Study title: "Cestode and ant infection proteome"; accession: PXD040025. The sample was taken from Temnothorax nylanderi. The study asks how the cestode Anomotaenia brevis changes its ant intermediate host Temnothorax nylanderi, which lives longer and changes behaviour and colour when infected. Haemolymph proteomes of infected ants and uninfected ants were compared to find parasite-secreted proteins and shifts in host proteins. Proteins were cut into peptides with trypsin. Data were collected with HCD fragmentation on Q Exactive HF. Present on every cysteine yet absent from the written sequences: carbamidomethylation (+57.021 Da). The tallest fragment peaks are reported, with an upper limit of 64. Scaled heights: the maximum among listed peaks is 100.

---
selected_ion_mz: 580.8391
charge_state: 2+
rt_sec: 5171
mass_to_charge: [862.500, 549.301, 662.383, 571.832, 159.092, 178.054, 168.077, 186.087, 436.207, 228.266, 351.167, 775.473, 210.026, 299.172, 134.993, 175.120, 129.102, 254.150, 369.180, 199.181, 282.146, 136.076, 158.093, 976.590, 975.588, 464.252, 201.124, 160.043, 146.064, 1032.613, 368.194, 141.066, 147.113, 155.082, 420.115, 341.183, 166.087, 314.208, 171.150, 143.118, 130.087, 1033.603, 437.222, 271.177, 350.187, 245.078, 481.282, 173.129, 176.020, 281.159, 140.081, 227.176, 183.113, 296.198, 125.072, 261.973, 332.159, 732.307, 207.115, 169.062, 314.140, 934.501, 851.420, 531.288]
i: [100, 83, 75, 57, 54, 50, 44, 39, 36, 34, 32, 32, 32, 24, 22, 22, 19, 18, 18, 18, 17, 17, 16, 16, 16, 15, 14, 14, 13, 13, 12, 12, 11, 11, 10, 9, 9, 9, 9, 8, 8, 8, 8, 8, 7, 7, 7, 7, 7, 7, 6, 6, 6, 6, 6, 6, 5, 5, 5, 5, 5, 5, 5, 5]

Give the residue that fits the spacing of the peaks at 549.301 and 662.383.
The peaks are 113.082 apart, matching leucine or isoleucine (L/I) with residue mass 113.084.

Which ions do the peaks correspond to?
a2 at 158.093 | b2-H2O at 168.077 | b2-NH3 at 169.062 | int IS-CO at 173.129 | y1 at 175.120 | int IS-H2O at 183.113 | b2 at 186.087 | int LI-CO at 199.181 | int IS at 201.124 | int LI at 227.176 | a3 at 271.177 | b3-H2O at 281.159 | b3-NH3 at 282.146 | int ISL-H2O at 296.198 | b3 at 299.172 | int ISL at 314.208 | y3-NH3 at 332.159 | b4-H2O at 368.194 | b4-NH3 at 369.180 | y4 at 436.207 | b5-H2O at 481.282 | y5-H2O at 531.288 | y5 at 549.301 | precursor-H2O++ at 571.832 | y6 at 662.383 | y7 at 775.473 | y8 at 862.500 | y9 at 975.588 | y9 isotope at 976.590 | y10 at 1032.613

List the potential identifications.
1. QGISLILSSSR [near certain, 99%]

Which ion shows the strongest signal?
For m/z 862.500, the assignment is y8: the last 8 residues (SLILSSSR), charge 1+.

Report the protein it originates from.
Apolipophorins (LOC112453878, A0A6J1PMU0, Temnothorax curvispinosus), residues 1638 to 1648 (shared; other genes: 1).

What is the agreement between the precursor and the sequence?
The calculated m/z equals 580.8353; accordingly, the error equals +6.5 ppm.

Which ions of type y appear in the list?
y1, y4, y5, y6, y7, y8, y9 and y10.